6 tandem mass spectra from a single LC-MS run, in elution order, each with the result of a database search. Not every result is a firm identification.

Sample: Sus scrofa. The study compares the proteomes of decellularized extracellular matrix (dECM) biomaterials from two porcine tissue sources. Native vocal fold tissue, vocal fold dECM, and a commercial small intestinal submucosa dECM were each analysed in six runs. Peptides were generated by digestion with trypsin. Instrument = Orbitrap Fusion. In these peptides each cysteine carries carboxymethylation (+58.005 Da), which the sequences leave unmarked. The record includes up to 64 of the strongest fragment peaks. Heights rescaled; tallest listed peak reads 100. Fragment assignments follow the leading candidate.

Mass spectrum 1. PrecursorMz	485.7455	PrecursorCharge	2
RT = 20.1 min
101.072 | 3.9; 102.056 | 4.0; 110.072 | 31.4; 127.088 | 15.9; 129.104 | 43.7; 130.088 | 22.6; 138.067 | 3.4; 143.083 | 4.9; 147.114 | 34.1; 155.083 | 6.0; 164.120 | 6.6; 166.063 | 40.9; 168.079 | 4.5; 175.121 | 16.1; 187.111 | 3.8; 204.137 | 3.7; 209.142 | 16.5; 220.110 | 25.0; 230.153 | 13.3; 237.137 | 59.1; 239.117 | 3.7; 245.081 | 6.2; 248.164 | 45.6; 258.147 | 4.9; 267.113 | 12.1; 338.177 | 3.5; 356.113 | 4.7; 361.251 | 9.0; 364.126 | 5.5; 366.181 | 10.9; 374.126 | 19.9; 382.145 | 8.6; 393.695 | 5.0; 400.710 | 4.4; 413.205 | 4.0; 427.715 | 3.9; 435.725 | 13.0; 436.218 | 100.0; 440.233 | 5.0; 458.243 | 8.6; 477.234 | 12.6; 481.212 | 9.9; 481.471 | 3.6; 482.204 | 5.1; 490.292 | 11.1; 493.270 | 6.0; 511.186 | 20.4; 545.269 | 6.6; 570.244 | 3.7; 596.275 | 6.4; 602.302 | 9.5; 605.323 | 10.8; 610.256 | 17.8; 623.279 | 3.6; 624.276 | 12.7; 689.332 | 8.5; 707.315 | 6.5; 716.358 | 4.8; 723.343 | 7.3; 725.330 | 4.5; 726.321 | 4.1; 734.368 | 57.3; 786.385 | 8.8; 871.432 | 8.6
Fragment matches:
  147.114 y1 +K
  248.164 y2 +T
  361.251 y3 +I
  490.292 y4 +E
  605.323 y5 +N[Deamidated]
  734.368 y6 +E
  871.432 y7 +H
  436.218 y7 2+
  237.137 b2 +VH
  366.181 b3 +E
  481.212 b4 +N[Deamidated]
  610.256 b5 +E
  723.343 b6 +I
  129.104 y1-H2O
  130.088 y1-NH3
  230.153 y2-H2O
  716.358 y6-H2O
  209.142 a2
  477.234 precursor-NH3 2+
  239.117 int HE-CO
  245.081 int EN[Deamidated]
  267.113 int HE
  356.113 int EN[Deamidated]E-H2O
  374.126 int EN[Deamidated]E
  382.145 int HEN[Deamidated]
  511.186 int HEN[Deamidated]E
  102.056 imm. E
  110.072 imm. H
Top hit: VHEN[Deamidated]EITK 0.99
PTMs: deamidation on N4 | Calculated monoisotopic mass: 969.4767 Da | Mass error: -0.3 ppm | Bond coverage: 7 of 7 | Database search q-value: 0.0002 | Order not fixed by the main ion series: none

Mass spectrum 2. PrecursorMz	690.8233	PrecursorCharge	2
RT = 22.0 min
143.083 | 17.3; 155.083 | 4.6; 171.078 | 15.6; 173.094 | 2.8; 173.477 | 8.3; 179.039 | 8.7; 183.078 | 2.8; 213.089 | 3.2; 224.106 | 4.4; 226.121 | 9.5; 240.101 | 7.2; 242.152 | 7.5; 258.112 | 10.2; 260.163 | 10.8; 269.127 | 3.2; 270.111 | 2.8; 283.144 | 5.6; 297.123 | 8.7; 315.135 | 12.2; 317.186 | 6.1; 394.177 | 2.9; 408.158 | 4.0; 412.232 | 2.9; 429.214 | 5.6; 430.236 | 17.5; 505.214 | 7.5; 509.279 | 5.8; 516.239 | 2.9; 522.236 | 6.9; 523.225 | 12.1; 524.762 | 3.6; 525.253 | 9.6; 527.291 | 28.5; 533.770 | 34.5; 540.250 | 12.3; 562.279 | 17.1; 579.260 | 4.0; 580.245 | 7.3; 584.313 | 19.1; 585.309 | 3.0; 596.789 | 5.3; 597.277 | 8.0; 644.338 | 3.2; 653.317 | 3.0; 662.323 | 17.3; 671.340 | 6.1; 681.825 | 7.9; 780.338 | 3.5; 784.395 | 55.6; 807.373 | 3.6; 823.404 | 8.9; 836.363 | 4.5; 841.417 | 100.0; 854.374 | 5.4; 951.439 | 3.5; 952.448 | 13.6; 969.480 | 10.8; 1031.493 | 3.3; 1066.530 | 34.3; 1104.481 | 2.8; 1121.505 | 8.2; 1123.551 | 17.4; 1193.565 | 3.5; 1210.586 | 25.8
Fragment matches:
  260.163 y2 +P[Oxidation]K
  317.186 y3 +G
  430.236 y4 +P[Oxidation]
  527.291 y5 +P
  584.313 y6 +G
  671.340 y7 +S
  784.395 y8 +P[Oxidation]
  841.417 y9 +G
  969.480 y10 +Q
  1066.530 y11 +P
  533.770 y11 2+
  1123.551 y12 +G
  562.279 y12 2+
  1210.586 y13 +S
  662.323 y14 2+ +P[Oxidation]
  171.078 b2 +GP[Oxidation]
  258.112 b3 +S
  315.135 b4 +G
  540.250 b6 +PQ
  854.374 b10
  951.439 b11 +P
  1121.505 b13 +P[Oxidation]G
  242.152 y2-H2O
  823.404 y9-H2O
  952.448 y10-NH3
  524.762 y11-H2O 2+
  525.253 y11-NH3 2+
  1193.565 y13-NH3
  596.789 y13-H2O 2+
  597.277 y13-NH3 2+
  653.317 y14-H2O 2+
  240.101 b3-H2O
  297.123 b4-H2O
  394.177 b5-H2O
  522.236 b6-H2O
  523.225 b6-NH3
  579.260 b7-H2O
  580.245 b7-NH3
  836.363 b10-H2O
  1104.481 b13-NH3
  143.083 a2
  681.825 precursor-H2O 2+
  155.083 int GP
  226.121 int PQ
  283.144 int GPQ
Top hit: GP[Oxidation]SGPQGP[Oxidation]SGPP[Oxidation]GP[Oxidation]K 0.75

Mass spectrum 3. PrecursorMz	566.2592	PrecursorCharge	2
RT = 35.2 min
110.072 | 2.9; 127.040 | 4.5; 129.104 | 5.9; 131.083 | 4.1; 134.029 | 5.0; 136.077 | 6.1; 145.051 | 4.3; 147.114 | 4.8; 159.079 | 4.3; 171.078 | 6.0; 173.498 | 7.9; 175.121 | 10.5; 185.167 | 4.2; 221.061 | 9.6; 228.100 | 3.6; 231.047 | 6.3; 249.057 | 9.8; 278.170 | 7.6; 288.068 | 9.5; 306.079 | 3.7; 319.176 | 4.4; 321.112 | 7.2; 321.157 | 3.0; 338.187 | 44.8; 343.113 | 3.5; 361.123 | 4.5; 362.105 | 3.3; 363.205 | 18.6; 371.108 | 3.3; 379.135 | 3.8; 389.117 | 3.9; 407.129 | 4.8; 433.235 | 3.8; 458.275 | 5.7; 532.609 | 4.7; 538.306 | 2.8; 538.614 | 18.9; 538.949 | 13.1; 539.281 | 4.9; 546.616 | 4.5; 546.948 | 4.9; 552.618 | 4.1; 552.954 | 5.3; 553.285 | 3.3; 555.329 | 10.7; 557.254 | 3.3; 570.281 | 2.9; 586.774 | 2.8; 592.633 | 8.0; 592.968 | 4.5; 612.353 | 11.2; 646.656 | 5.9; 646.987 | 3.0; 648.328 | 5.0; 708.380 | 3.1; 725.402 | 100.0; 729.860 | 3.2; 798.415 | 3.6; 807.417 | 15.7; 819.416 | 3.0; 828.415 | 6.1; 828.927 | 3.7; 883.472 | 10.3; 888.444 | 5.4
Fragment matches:
  175.121 y1 +R
  458.275 y4 +P[Oxidation]GI
  555.329 y5 +P
  278.170 y5 2+
  612.353 y6 +G
  725.402 y7 +P[Oxidation]
  363.205 y7 2+
  883.472 y9 +GT
  249.057 b2 +CS
  306.079 b3 +G
  407.129 b4 +T
  538.306 y5-NH3
  708.380 y7-NH3
  433.235 y9-H2O 2+
  231.047 b2-H2O
  288.068 b3-H2O
  389.117 b4-H2O
  134.029 a1
  221.061 a2
  379.135 a4
  557.254 precursor-H2O 2+
  131.083 int GT-CO
  159.079 int GT
  171.078 int P[Oxidation]G
Top hit: CSGTP[Oxidation]GPP[Oxidation]GIR 0.75

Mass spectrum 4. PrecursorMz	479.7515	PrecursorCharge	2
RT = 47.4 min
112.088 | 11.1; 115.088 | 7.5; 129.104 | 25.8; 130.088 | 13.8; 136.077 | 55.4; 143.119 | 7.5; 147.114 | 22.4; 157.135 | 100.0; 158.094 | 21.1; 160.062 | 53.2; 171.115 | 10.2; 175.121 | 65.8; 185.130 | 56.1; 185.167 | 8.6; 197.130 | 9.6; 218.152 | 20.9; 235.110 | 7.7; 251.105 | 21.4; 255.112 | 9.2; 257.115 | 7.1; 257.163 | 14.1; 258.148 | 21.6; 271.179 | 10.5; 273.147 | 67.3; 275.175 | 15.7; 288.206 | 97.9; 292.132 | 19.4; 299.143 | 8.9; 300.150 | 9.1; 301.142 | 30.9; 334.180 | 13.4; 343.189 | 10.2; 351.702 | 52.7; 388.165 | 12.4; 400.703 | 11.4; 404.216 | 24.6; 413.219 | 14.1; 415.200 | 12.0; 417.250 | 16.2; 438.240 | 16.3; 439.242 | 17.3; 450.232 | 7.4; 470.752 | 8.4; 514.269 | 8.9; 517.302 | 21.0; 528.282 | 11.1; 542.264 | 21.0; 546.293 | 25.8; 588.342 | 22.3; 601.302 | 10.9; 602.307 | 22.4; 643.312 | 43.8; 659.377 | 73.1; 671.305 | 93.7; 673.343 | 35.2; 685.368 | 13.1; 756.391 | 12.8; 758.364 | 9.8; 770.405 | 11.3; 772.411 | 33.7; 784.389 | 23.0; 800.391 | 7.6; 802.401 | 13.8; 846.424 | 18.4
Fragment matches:
  175.121 y1 +R
  288.206 y2 +L
  417.250 y3 +E
  546.293 y4 +E
  351.702 y5 2+ +R
  257.115 b2 +[Formyl]-LD
  413.219 b3 +R
  542.264 b4 +E
  671.305 b5 +E
  784.389 b6 +L
  158.094 y1-NH3
  271.179 y2-NH3
  528.282 y4-H2O
  685.368 y5-NH3
  343.189 y5-NH3 2+
  800.391 y6-NH3
  400.703 y6-NH3 2+
  514.269 a4
  643.312 a5
  756.391 a6
  470.752 precursor-H2O 2+
  415.200 int REE
  112.088 imm. R-NH3
Top hit: [Formyl]-LDREELR 0.90
PTMs: formylation on the N-terminus | Calculated monoisotopic mass: 957.4880 Da | Mass error: +0.5 ppm | Bond coverage: 5 of 6 | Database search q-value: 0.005 | Order not fixed by the main ion series: L1-D2

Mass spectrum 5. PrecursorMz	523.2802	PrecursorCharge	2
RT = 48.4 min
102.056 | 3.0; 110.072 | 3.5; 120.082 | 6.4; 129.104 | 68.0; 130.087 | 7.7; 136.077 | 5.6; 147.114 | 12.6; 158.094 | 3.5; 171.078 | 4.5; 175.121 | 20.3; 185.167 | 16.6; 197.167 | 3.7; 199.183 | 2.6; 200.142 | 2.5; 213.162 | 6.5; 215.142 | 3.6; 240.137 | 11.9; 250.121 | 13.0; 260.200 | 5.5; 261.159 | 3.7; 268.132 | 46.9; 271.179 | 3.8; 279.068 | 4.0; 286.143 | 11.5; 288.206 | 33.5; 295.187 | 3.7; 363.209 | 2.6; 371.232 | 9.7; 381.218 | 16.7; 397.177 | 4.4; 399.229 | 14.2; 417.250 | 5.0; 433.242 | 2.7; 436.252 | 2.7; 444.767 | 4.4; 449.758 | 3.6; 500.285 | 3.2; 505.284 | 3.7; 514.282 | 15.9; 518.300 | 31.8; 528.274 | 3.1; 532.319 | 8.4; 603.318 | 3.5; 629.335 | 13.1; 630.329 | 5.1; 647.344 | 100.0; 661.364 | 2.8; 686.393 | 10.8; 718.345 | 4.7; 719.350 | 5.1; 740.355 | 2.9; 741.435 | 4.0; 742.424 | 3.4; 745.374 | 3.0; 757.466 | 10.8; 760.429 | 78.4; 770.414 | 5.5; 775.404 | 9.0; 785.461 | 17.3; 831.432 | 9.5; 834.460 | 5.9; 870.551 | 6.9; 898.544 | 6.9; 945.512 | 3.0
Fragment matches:
  175.121 y1 +R
  288.206 y2 +L
  417.250 y3 +E
  518.300 y4 +T
  647.344 y5 +E
  760.429 y6 +I
  444.767 y7 2+ +K
  286.143 b2 +[Formyl]-EK
  399.229 b3 +I
  528.274 b4 +E
  158.094 y1-NH3
  271.179 y2-NH3
  500.285 y4-H2O
  629.335 y5-H2O
  742.424 y6-H2O
  436.252 y7-NH3 2+
  268.132 b2-H2O
  381.218 b3-H2O
  740.355 b6-H2O
  371.232 a3
  514.282 precursor-H2O 2+
  102.056 imm. E
Top hit: [Formyl]-EKIETELR 0.90
PTMs: formylation on the N-terminus | Calculated monoisotopic mass: 1044.5451 Da | Mass error: +0.7 ppm | Bond coverage: 7 of 7 | Order not fixed by the main ion series: none

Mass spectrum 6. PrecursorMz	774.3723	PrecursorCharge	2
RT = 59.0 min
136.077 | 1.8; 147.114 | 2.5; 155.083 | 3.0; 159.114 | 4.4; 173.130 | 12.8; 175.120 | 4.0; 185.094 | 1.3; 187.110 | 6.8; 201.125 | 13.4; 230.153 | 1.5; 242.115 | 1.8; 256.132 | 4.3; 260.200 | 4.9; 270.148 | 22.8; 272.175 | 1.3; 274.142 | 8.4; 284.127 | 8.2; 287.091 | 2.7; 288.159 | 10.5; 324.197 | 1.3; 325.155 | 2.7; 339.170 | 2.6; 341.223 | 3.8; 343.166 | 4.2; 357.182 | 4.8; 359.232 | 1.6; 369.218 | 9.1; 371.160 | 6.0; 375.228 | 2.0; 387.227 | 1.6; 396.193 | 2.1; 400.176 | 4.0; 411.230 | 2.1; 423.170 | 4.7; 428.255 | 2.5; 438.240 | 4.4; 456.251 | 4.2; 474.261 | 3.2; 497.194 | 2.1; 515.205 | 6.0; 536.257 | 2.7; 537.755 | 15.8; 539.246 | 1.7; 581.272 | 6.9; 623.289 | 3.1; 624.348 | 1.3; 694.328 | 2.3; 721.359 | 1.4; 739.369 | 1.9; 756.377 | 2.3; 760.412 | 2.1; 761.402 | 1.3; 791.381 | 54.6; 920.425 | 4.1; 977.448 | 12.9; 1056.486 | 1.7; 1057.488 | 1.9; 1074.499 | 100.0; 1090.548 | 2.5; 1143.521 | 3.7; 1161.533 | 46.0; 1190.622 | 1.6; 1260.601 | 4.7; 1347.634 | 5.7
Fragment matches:
  175.120 y1 +R
  423.170 y3 +SC
  536.257 y4 +I
  623.289 y5 +S
  694.328 y6 +A
  791.381 y7 +P
  396.193 y7 2+
  920.425 y8 +E
  977.448 y9 +G
  1074.499 y10 +P
  537.755 y10 2+
  1161.533 y11 +S
  581.272 y11 2+
  1260.601 y12 +V
  1347.634 y13 +S
  201.125 b2 +SL
  288.159 b3 +S
  387.227 b4 +V
  474.261 b5 +S
  1056.486 y10-H2O
  1143.521 y11-H2O
  270.148 b3-H2O
  369.218 b4-H2O
  456.251 b5-H2O
  739.369 b8-H2O
  173.130 a2
  359.232 a4
  155.083 int PG
  159.114 int SV-CO
  185.094 int SP
  187.110 int SV
  242.115 int SPG
  256.132 int PAS
  274.142 int SVS
  284.127 int PGE
  371.160 int SPGE
  1057.488 y10-H2O 13C
Top hit: SLSVSPGEPASISCR 0.99
PTMs: only the fixed ones | Calculated monoisotopic mass: 1546.7297 Da | Mass error: +0.2 ppm | Bond coverage: 12 of 14 | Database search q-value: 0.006 | Peptide ends: one end was not made by the enzyme | Order not fixed by the main ion series: S1-L2, S13-C14